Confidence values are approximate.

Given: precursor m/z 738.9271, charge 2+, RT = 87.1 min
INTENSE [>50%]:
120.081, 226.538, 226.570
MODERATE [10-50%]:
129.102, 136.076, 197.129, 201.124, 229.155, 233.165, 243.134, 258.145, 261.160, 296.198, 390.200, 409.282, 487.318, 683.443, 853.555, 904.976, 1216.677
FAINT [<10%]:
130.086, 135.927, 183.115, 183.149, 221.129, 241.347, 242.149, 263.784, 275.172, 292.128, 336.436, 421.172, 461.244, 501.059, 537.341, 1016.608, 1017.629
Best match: FLEAYGIPVVIQK (0.99)
Mods: none
Molecular formula: C72H113N15O18
Monoisotopic mass: 1475.8388 Da
Mass error: +0.6 ppm
From protein: Aminomethyltransferase (gcvT, A0ABX5QRT6)
Protein positions: 20-32
Protein's organism: Fervidobacterium changbaicum
Assignments: 275.17 y_2 +QK, 487.32 y_4 +VI, 683.44 y_6 +PV, 853.56 y_8 +GI, 1016.61 y_9 +Y, 1216.68 y_11 +EA, 261.16 b_2 +FL, 390.20 b_3 +E, 461.24 b_4 +A, 129.10 y_1-H2O, 130.09 y_1-NH3, 258.15 y_2-NH3, 233.17 a_2, 197.13 int PV, 242.15 int IQ, 243.13 int LE, 292.13 int AYG, 296.20 int PVV, 409.28 int IPVV, 421.17 int EAYG, 537.34 int PVVIQ, 120.08 immonium F, 136.08 immonium Y

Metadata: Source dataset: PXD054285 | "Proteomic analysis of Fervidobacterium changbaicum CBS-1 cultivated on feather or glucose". Source organism: Fervidobacterium changbaicum. The sample: strain: CBS-1; genome: CP026721. The digesting enzyme was trypsin. Instrument | Orbitrap Exploris 480.